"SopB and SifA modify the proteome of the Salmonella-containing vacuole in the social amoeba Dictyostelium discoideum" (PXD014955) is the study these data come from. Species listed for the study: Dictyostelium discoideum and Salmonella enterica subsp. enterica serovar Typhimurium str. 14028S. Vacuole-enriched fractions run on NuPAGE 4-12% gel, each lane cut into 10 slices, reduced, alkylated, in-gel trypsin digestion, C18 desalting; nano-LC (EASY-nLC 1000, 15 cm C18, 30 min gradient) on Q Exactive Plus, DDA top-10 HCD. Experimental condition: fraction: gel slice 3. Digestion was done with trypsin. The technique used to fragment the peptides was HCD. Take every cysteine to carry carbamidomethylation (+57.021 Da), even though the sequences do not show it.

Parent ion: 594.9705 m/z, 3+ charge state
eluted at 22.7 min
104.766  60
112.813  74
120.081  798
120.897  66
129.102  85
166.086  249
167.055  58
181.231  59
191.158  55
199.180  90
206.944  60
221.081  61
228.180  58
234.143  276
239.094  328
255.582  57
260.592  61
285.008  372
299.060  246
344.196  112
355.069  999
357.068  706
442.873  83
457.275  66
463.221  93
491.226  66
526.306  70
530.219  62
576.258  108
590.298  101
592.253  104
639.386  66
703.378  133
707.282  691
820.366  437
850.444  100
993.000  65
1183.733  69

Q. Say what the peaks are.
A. 234.143 -> y2+ +SK, 463.221 -> y4+ +ND, 592.253 -> y5+ +E, 707.282 -> y6+ +D, 820.366 -> y7+ +I, 491.226 -> b4+, 590.298 -> b5+ +V, 703.378 -> b6+ +L, 850.444 -> b7+ +F, 129.102 -> y1-H2O+, 166.086 -> y3-H2O++, 639.386 -> b6-CH4SO+, 344.196 -> PFV internal, 457.275 -> PFVL internal, 120.081 -> imm(F)

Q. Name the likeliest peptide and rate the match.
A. VM[Oxidation]PFVLFLIDENDSK
Reliability: firm, 99%

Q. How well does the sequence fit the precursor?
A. Calculated m/z: 594.9709; error: -0.7 ppm.

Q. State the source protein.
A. Protein pirA (pirA, Q6UK63, Dictyostelium discoideum), residues 272 to 286.